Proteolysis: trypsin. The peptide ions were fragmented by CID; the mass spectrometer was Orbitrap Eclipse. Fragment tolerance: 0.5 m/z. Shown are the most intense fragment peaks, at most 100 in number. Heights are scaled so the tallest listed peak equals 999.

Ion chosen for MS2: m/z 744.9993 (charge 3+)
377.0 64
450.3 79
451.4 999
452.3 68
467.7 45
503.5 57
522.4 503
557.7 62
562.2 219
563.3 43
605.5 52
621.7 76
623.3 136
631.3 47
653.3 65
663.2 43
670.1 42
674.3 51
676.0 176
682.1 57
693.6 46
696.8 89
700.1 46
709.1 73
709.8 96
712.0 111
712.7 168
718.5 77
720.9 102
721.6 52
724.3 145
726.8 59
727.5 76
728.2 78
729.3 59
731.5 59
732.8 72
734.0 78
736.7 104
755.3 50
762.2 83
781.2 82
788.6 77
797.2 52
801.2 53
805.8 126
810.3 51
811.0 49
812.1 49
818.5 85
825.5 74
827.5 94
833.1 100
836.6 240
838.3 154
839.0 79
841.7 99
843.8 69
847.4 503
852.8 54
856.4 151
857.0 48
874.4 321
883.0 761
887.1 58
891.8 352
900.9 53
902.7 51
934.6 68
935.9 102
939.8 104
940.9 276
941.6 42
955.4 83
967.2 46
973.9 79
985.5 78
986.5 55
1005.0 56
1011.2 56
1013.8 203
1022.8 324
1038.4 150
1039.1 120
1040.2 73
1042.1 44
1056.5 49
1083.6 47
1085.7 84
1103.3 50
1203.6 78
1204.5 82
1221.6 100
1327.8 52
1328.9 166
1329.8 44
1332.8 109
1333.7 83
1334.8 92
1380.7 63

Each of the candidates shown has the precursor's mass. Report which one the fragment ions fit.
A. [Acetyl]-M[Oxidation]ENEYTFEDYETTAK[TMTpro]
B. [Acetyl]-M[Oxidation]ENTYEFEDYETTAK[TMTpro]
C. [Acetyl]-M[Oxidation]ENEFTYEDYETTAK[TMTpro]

Option C, [Acetyl]-M[Oxidation]ENEFTYEDYETTAK[TMTpro].

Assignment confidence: 99%
Ion assignments:
* 451.4 = y_1 +K[TMTpro]
* 522.4 = y_2 +A
* 712.7 = y_9++
* 836.6 = y_11++ +FT
* 1022.8 = y_14++ +ENE
* 562.2 = b_4
* 810.3 = b_6 +FT
* 755.3 = b_11++
* 805.8 = b_12++ +T
* 856.4 = b_13++ +T
* 891.8 = b_14++ +A
* 605.5 = y_3-H2O
* 827.5 = y_11-H2O++
* 955.4 = b_7-H2O
* 847.4 = b_13-H2O++
* 883.0 = b_14-H2O++
* 452.3 = y_1 iso1
* 563.3 = b_4 iso1